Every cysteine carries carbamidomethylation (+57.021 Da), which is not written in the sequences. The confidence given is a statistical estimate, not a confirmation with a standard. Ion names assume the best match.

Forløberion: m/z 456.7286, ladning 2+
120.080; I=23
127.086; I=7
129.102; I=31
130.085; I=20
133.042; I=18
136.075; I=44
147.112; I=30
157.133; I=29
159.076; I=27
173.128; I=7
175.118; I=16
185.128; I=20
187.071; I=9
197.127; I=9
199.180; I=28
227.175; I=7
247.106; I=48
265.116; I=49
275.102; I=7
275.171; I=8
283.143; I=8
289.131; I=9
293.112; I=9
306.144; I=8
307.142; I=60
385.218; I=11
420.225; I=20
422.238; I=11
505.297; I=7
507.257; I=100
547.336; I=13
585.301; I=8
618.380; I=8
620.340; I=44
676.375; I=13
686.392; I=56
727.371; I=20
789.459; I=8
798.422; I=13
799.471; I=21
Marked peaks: y4+ at 507.257; y2+ at 307.142; a2+ at 265.116; Imm-Y at 136.075; y5+ at 620.340; y1-H2O+ at 129.102; y1+ at 147.112; y1-NH3+ at 130.085; y3+ at 420.225; Imm-C(cam) at 133.042; b2+ at 293.112; y2-H2O+ at 289.131; b2-H2O+ at 275.102
Rank 1: EYISLCK 99%
Chemical formula: C40H65N9O13S | Precursor error: +0.4 ppm | Explained intensity: 50% | Protein match: DNA replication licensing factor MCM7 (mcm-7, O16297) | Residues the ladder does not order: E1-Y2

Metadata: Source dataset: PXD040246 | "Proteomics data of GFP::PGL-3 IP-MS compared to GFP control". Sample source (organism): Caenorhabditis elegans. Conditions of this sample: material: embryos; treatment: heat stress (26 °C); extract: GFP-Trap immunoprecipitation. The protein sample was treated with trypsin for digestion. Acquisition: HCD on Orbitrap Exploris 480.